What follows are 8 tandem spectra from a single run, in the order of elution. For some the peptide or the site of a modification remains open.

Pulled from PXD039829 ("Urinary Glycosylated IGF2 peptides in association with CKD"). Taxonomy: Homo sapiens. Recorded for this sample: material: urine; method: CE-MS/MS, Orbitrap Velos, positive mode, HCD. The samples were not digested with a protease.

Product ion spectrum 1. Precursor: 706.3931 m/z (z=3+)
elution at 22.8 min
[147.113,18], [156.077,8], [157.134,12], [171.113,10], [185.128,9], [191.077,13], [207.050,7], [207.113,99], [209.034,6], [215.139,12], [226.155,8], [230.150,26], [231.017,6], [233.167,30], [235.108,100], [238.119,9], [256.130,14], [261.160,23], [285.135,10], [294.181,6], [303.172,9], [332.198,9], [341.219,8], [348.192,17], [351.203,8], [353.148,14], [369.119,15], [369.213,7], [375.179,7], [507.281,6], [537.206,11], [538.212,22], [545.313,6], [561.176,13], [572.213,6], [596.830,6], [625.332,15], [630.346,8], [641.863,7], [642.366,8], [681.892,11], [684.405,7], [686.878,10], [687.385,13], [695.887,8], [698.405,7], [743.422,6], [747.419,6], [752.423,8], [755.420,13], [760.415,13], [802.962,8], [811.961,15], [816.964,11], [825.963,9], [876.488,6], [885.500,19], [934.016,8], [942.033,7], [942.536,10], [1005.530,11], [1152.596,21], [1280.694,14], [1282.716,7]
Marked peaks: y6 625.332; y9 1005.530; y10 1152.596; y11 1280.694; y13²⁺ 755.420; y14²⁺ 811.961; y15²⁺ 885.500; y16²⁺ 942.033; b2 235.108; b3 348.192; y2-H2O 215.139; y12-H2O²⁺ 695.887; y14-H2O²⁺ 802.962; y15-H2O²⁺ 876.488; b16-H2O²⁺ 934.016; a2 207.113; AI-CO internal 157.134; AI internal 185.128; TK internal 230.150; IF-CO internal 233.167; GPT-H2O internal 238.119; GPT internal 256.130; IF internal 261.160; AIF internal 332.198; GPTI internal 369.213; y16²⁺ 13C 942.536
Rank 1: YAIFLTKKFSRHHGPTIT
Estimated confidence: 90%
Monoisotopic mass: 2116.1582 Da; Explained intensity: 59%; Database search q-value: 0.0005; Organism: Homo sapiens

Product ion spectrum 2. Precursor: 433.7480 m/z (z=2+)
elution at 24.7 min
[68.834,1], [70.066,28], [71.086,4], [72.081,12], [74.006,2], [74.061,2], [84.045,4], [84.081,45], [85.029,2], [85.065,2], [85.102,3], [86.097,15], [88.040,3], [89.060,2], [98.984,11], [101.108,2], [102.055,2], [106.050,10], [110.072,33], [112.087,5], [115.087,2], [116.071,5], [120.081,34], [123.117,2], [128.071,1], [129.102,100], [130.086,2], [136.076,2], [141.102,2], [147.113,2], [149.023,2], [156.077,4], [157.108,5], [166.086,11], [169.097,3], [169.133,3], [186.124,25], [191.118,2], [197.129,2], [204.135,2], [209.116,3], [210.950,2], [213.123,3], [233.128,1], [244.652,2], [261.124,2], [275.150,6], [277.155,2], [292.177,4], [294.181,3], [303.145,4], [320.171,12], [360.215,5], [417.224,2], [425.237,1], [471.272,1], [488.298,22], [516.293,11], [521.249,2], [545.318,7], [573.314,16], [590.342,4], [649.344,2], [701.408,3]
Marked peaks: y1 166.086; y2 294.181; b2 320.171; b3 417.224; b4 516.293; b5 573.314; b6 701.408; y2-NH3 277.155; b2-NH3 303.145; a2 292.177; a4 488.298; a5 545.318; precursor-NH3²⁺ 425.237; immonium P 70.066; immonium V 72.081; immonium K-NH3 84.081; immonium K 101.108; immonium R-NH3 112.087; immonium F 120.081; immonium Y 136.076
Rank 1: RYPVGKF
Estimated confidence: 80%

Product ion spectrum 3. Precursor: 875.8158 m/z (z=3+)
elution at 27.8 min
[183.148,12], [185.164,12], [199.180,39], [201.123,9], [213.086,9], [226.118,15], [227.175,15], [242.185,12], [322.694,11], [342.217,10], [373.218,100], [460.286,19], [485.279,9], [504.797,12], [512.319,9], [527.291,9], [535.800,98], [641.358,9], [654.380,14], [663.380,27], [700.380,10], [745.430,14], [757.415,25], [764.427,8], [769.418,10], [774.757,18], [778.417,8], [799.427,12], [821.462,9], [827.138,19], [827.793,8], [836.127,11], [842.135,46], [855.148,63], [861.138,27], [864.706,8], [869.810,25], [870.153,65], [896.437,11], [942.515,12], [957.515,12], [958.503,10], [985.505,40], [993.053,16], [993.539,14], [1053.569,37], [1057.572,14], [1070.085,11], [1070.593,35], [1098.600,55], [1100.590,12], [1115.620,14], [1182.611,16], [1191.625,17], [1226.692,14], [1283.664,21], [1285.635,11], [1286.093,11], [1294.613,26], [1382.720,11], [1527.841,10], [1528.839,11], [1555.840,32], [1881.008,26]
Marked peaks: y4 460.286; y6 745.430; y6²⁺ 373.218; y9 1070.593; y9²⁺ 535.800; y12²⁺ 700.380; y13 1527.841; y13²⁺ 764.427; y16²⁺ 942.515; y17²⁺ 993.053; y18²⁺ 1057.572; y19³⁺ 757.415; b2 227.175; b4 512.319; b5 641.358; b7 799.427; b8 985.505; b9 1098.600; b10 1226.692; b11²⁺ 663.380; b13 1555.840; b13²⁺ 778.417; b16 1881.008; y9-NH3 1053.569; y9-NH3²⁺ 527.291; y10-NH3 1182.611; y11-NH3 1283.664; y12-NH3 1382.720; y20-NH3²⁺ 1191.625; b11-H2O²⁺ 654.380; b13-H2O²⁺ 769.418; a2 199.180; a8 957.515; precursor-H2O³⁺ 869.810; precursor-NH3³⁺ 870.153; VT internal 201.123; LK internal 242.185; y13 13C 1528.839
Rank 1: IIERETGWLKVTEPLDRERIAT
Estimated confidence: 99%
Monoisotopic mass: 2624.4286 Da; Explained intensity: 69%; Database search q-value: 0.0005; Organism: Homo sapiens

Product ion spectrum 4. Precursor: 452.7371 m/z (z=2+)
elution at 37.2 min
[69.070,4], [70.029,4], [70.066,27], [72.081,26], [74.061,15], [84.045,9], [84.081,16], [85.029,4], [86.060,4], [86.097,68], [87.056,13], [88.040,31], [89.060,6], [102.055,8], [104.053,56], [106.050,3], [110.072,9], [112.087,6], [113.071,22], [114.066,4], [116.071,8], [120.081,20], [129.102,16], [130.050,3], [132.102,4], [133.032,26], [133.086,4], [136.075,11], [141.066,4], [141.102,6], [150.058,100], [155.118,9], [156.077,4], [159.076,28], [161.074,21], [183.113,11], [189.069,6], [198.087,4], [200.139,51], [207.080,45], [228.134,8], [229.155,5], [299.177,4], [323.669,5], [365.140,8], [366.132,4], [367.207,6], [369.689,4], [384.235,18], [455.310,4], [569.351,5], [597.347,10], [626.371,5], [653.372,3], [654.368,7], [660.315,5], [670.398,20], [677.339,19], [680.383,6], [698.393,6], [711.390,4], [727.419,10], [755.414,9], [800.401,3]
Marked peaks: y1 150.058; y2 207.080; y7 677.339; b2 228.134; b3 384.235; b6 597.347; b6²⁺ 299.177; b7 698.393; b8 755.414; y2-H2O 189.069; y7-NH3 660.315; b3-NH3 367.207; b7-H2O 680.383; a1 87.056; a2 200.139; a6 569.351; a7 670.398; a8 727.419; GT-H2O internal 141.066; GT internal 159.076; immonium V 72.081; immonium T 74.061; immonium L/I 86.097; immonium M 104.053; immonium R-NH3 112.087
Rank 1: NIRVGGTGM
Estimated confidence: 85%
Monoisotopic mass: 903.4596 Da; Explained intensity: 61%; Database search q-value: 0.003; Organism: Homo sapiens

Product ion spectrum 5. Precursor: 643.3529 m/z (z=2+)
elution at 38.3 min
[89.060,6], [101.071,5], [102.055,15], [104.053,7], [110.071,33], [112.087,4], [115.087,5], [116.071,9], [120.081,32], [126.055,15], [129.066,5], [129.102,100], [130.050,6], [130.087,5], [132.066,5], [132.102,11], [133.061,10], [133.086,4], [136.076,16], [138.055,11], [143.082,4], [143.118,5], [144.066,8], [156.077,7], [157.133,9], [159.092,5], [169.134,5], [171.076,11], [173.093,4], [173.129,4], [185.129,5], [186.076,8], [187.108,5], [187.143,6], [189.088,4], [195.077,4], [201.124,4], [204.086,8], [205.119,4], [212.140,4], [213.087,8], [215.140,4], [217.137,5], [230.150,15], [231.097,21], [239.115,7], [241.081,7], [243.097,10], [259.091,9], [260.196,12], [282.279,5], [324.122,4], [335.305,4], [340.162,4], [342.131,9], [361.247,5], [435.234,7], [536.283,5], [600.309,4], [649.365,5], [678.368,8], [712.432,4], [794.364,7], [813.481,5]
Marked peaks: y1 132.102; y2 260.196; y3 361.247; y6 712.432; y7 813.481; b2 259.091; b2-H2O 241.081; b3-H2O 342.131; b7-H2O 794.364; a1 102.055; a2 231.097; THT internal 340.162; immonium H 110.071
Rank 1: EETLTHTITKL
Estimated confidence: 90%
Monoisotopic mass: 1284.6925 Da; Explained intensity: 24%; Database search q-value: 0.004; Organism: Homo sapiens

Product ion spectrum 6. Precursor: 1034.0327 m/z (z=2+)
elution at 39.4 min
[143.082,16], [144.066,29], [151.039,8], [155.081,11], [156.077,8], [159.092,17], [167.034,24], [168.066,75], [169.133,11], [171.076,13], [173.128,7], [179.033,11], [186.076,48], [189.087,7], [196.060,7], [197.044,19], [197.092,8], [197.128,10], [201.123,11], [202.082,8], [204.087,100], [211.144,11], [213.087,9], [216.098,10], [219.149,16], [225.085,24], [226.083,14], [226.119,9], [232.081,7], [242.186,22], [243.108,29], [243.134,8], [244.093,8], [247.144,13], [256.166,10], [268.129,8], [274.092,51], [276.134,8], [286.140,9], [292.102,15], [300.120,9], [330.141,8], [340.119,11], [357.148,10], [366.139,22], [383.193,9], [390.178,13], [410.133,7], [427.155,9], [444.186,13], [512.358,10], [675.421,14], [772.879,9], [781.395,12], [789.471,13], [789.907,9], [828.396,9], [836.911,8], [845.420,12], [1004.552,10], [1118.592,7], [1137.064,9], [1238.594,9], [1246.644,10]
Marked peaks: b2 143.082; b3 256.166; b5 512.358; b6 675.421; b7 789.471; b9 1004.552; b10 1118.592; b11 1246.644; b14²⁺ 781.395; b15²⁺ 845.420; b14-NH3²⁺ 772.879; b15-NH3²⁺ 836.911
Rank 1: AALKKYNSQNQSNNQFVL
Estimated confidence: 90%
Monoisotopic mass: 2066.0545 Da; Explained intensity: 13%; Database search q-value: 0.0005; Organism: Homo sapiens

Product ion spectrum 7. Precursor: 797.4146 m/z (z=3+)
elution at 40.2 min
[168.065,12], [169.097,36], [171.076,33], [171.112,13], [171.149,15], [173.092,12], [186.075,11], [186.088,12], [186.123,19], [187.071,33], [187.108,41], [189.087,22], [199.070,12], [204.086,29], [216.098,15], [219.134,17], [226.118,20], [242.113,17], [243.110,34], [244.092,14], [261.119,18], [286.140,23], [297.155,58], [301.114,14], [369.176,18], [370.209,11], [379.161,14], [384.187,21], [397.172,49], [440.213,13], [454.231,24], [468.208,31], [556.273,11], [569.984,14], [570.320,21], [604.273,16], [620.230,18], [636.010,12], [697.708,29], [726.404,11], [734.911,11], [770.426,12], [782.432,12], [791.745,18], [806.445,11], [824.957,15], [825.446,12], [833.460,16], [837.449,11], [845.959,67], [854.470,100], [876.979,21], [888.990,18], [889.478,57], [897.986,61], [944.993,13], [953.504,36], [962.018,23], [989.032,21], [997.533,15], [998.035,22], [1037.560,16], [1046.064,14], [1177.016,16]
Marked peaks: y13²⁺ 734.911; y14²⁺ 770.426; y16²⁺ 854.470; y17²⁺ 897.986; y18²⁺ 962.018; y19²⁺ 997.533; y20²⁺ 1046.064; y20³⁺ 697.708; b2 199.070; b4 397.172; b5 468.208; y16-NH3²⁺ 845.959; y17-H2O²⁺ 888.990; y17-NH3²⁺ 889.478; y18-NH3²⁺ 953.504; b4-H2O 379.161; a2 171.076; a4 369.176; a5 440.213; precursor-NH3³⁺ 791.745; PA internal 169.097; QG internal 186.088; ST internal 189.087; QS internal 216.098; STP internal 286.140; PAQ internal 297.155; PAQS internal 384.187; y19²⁺ 13C 998.035
Rank 1: (-17.03)-QSTPAQSPAAGTVQGRVPSRRQQ
Estimated confidence: 90%
Monoisotopic mass: 2389.2211 Da; Explained intensity: 57%; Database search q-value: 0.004; Organism: Homo sapiens

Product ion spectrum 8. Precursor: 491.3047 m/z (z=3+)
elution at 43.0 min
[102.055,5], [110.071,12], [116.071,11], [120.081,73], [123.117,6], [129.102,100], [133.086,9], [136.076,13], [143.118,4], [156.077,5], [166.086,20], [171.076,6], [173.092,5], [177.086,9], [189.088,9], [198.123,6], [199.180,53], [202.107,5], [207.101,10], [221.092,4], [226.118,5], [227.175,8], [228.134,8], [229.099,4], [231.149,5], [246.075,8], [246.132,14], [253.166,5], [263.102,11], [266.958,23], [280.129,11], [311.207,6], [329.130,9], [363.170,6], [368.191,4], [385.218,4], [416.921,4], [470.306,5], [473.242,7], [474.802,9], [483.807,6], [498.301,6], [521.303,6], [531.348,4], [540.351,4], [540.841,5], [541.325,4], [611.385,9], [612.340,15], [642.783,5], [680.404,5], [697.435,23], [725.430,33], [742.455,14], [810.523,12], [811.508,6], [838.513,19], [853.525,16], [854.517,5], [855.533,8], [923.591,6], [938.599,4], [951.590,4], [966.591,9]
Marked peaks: y1 166.086; y2 280.129; y4 521.303; b2 227.175; b5 611.385; b7 838.513; b8 951.590; b9²⁺ 540.351; y2-NH3 263.102; b9-H2O²⁺ 531.348; a2 199.180; a7 810.523; IRD internal 385.218; IIRD internal 498.301; immonium F 120.081
Rank 1: IIIRDLNIKINF
Estimated confidence: 98%
Monoisotopic mass: 1470.8922 Da; Explained intensity: 32%; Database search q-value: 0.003; Organism: Homo sapiens